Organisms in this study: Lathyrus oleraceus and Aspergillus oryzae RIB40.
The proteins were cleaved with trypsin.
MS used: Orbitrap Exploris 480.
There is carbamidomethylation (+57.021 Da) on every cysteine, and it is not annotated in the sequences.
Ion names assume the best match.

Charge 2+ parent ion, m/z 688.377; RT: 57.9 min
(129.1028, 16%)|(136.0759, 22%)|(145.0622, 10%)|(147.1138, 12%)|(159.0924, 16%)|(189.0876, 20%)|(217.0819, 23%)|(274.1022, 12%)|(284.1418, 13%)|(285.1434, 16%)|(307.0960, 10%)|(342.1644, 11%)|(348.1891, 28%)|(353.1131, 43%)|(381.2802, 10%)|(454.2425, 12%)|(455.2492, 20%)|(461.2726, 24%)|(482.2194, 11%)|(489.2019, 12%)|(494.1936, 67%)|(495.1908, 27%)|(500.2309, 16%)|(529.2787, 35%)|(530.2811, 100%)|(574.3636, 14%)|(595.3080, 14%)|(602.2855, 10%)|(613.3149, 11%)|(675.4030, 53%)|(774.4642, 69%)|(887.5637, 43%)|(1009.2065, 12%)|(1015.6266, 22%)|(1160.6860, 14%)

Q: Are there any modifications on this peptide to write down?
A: No, none to report.

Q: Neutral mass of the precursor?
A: 1374.739 Da, where the mass equals 2 times (m/z − 1.00728).

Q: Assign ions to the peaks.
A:
y1 +K 147.1138
y3 +SN 348.1891
y4 +L 461.2726
y5 +I 574.3636
y6 +T 675.4030
y7 +V 774.4642
y8 +I 887.5637
y9 +Q 1015.6266
b2 +TD 217.0819
b3 +G 274.1022
b5 +SQ 489.2019
b6 +I 602.2855
y1-H2O 129.1028
a2 189.0876
internal-GS 145.0622

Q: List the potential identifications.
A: TDGSQIVTILSNK (0.99)

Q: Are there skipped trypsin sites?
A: It has none.

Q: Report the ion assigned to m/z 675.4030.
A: The identity of the m/z 675.4030 peak is y6: the last 6 residues (TILSNK), charge 1+.

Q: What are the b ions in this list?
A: b2, b3, b5 and b6.

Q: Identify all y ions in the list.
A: y1, y3, y4, y5, y6, y7, y8 and y9.